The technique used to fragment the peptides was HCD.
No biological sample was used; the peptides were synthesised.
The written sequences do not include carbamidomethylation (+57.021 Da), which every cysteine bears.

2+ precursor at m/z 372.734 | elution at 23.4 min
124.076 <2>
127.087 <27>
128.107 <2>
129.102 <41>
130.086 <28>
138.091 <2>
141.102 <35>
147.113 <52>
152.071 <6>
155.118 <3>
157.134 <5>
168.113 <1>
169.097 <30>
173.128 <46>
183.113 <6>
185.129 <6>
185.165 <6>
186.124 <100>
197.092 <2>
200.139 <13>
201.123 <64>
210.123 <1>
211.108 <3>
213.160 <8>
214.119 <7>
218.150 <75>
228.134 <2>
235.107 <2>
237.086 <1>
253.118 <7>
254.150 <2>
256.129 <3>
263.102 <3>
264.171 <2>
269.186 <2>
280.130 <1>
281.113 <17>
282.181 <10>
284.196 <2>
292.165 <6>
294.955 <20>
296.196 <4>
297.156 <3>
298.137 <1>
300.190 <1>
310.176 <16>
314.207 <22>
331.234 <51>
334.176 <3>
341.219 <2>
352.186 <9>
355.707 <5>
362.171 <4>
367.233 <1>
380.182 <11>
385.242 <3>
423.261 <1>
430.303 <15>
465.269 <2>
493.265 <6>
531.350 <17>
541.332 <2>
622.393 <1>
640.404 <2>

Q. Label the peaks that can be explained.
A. 186.124 a2; 218.150 y2; 201.123 y2-NH3; 147.113 y1; 331.234 y3; 129.102 y1-H2O; 130.086 y1-NH3; 314.207 y3-NH3; 531.350 y5; 430.303 y4; 200.139 y2-H2O; 282.181 int. VTV-H2O; 213.160 int. VL; 214.119 b2; 185.165 int. VL-CO; 185.129 int. LA; 157.134 int. LA-CO; 297.156 b3-H2O; 385.242 int. TVLA; 197.092 b2-NH3; 284.196 int. VLA; 298.137 b3-NH3; 300.190 int. VTV

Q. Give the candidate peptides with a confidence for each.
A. NVTVLAK
Match probability: 99%
Next best: n/a